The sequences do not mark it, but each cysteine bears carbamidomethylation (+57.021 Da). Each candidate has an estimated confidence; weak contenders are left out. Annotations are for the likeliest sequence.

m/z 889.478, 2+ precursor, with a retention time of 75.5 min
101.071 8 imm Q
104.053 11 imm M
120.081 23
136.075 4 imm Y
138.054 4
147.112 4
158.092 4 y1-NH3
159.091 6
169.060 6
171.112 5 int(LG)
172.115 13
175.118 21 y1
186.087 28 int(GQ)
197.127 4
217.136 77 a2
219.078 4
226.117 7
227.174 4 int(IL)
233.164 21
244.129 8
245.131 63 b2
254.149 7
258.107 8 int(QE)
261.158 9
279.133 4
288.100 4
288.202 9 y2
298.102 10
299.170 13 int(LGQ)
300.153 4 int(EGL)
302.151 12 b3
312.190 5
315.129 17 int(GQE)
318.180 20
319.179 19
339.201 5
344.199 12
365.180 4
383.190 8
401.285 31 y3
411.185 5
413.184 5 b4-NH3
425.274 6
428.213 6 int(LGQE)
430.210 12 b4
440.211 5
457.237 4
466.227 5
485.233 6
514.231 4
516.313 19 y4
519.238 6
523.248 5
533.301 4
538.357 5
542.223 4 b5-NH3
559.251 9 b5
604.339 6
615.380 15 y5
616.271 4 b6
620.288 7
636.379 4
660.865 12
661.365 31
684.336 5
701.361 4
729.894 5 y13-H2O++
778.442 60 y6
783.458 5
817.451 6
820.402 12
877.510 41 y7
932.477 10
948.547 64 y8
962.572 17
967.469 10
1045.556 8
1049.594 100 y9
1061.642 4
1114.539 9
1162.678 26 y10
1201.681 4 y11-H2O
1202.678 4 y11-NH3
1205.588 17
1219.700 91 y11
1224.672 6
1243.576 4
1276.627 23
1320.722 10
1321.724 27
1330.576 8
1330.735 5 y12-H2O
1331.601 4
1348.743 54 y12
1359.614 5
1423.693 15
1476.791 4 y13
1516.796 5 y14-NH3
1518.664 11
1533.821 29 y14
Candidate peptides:
  MLGQEGLTAVYVDILR 99%
Bonds covered: 14 of 15 | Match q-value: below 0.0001 | Protein match: procollagen-proline 3-dioxygenase (LOC116308765, A0A6P8J5V7) | Location: 251-266 | Neutral mass: 1776.941 Da

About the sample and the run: In terms of species, the sample is from Actinia fragacea. Sample conditions: material: nematocysts; extract: SDT buffer protein extract, trypsin digest. Cleavage enzyme: trypsin. Acquisition instrument: Q Exactive HF.